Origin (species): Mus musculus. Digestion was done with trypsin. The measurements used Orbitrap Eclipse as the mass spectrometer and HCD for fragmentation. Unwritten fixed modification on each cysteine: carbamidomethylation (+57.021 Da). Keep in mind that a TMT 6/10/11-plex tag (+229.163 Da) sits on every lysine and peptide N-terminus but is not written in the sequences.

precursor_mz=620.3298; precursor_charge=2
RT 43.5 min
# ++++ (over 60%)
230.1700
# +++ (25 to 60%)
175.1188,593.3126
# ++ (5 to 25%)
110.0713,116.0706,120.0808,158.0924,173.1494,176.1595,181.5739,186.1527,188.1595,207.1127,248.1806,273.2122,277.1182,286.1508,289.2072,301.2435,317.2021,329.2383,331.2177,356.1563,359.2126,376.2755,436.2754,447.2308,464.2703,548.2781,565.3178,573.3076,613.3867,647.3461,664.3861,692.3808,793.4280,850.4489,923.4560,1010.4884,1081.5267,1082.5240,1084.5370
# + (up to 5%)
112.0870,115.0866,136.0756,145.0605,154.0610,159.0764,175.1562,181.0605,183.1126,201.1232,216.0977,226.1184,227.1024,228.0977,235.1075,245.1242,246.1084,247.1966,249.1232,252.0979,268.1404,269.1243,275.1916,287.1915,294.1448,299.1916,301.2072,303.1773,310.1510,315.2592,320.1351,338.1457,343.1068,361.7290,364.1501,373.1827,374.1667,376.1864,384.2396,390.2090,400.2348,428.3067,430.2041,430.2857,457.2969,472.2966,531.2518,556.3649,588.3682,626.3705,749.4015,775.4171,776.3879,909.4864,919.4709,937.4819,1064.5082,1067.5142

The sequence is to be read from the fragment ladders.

The precursor has m/z 620.3298 and charge 2+, which gives a neutral mass of 1238.645 Da.

y ladder, starting at 19.018 for water plus a proton, read from the C-terminus:
y1 175.1188: +156.1010 = R
y2 303.1773: +128.0585 = Q
y3 390.2090: +87.0317 = S
y4 447.2308: +57.0218 = G
y5 548.2781: +101.0473 = T
y6 647.3461: +99.0680 = V
y7 776.3879: +129.0418 = E
y8 923.4560: +147.0681 = F
The last y ion falls 316.20 short of MH+, which corresponds to S with the terminal +229.16

b series, reading in from the N-terminus, initial value a proton (1.007):
b1 317.2021: +316.1948 = S with the terminal +229.16
b2 464.2703: +147.0682 = F
b3 593.3126: +129.0423 = E
b4 692.3808: +99.0682 = V
b5 793.4280: +101.0472 = T
b6 850.4489: +57.0209 = G
b7 937.4819: +87.0330 = S
Delta (MH+ - H2O - last b): 284.16 = possibly Q + R (order not shown)

The assignment is SFEVTGSQR, and calculation gives its mass as 1238.646 Da.

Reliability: very strong, 99%
Labelled peaks:
- 175.1188: y1+
- 303.1773: y2+
- 390.2090: y3+
- 447.2308: y4+
- 548.2781: y5+
- 647.3461: y6+
- 776.3879: y7+
- 923.4560: y8+
- 317.2021: b1+
- 464.2703: b2+
- 593.3126: b3+
- 692.3808: b4+
- 793.4280: b5+
- 850.4489: b6+
- 937.4819: b7+
- 158.0924: y1-NH3+
- 286.1508: y2-NH3+
- 373.1827: y3-NH3+
- 430.2041: y4-NH3+
- 531.2518: y5-NH3+
- 775.4171: b5-H2O+
- 919.4709: b7-H2O+
- 289.2072: a1+
- 436.2754: a2+
- 565.3178: a3+
- 664.3861: a4+
- 909.4864: a7+
- 228.0977: internal TGS-H2O
- 246.1084: internal TGS
- 374.1667: internal TGSQ
- 376.1864: internal FEV
- 112.0870: immonium R-NH3
- 120.0808: immonium F
- 230.1700: whole tag